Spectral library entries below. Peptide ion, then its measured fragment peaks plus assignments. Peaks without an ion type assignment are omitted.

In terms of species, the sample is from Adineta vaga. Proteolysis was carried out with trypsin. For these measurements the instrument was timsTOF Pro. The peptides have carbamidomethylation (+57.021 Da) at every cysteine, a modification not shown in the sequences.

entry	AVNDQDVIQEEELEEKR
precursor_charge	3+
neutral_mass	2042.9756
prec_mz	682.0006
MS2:
- 259.094,3 internal-EE
- 329.147,6 internal-VND
- 359.121,10 internal-DQD
- 400.185,6 b4+
- 432.264,12 y3+
- 456.243,4 internal-QDVI
- 473.162,7 internal-NDQD
- 586.286,3 y9-H2O++
- 586.783,7 y9-NH3++
- 642.828,3 y10-H2O++
- 643.267,7 b6+
- 651.833,9 y10++
- 674.387,13 y5+
- 676.326,7 p-NH3+++
- 803.426,11 y6+
- 814.392,6 y13-NH3++
- 880.424,25 y14++
- 932.464,10 y7+
- 1043.504,5 y8-H2O+
- 1061.516,11 y8+
- 1171.556,4 y9-H2O+
- 1189.571,43 y9+
- 1302.655,43 y10+
- 1401.716,21 y11+
- 1516.753,41 y12+
- 1644.811,31 y13+
- 1759.838,48 y14+
- 1855.859,23 y15-H2O+
- 1873.880,100 y15+
Estimated confidence: 0.99

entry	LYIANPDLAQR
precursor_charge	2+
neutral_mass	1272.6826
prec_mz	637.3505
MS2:
- 249.161,14 a2+
- 277.155,11 b2+
- 299.174,2 internal-IAN
- 348.193,4 internal-YIA
- 374.215,4 y3+
- 390.241,9 b3+
- 461.278,3 b4+
- 462.237,6 internal-YIAN
- 470.277,1 y4-NH3+
- 487.300,11 y4+
- 547.327,2 a5+
- 558.296,1 b5-NH3+
- 575.319,3 b5+
- 602.321,4 y5+
- 682.351,2 y6-NH3+
- 699.381,100 y6+
- 769.382,1 b7-H2O+
- 787.395,1 b7+
- 796.395,2 y7-NH3+
- 813.423,46 y7+
- 884.460,68 y8+
- 997.541,35 y9+
- 1160.609,5 y10+
Estimated confidence: 0.99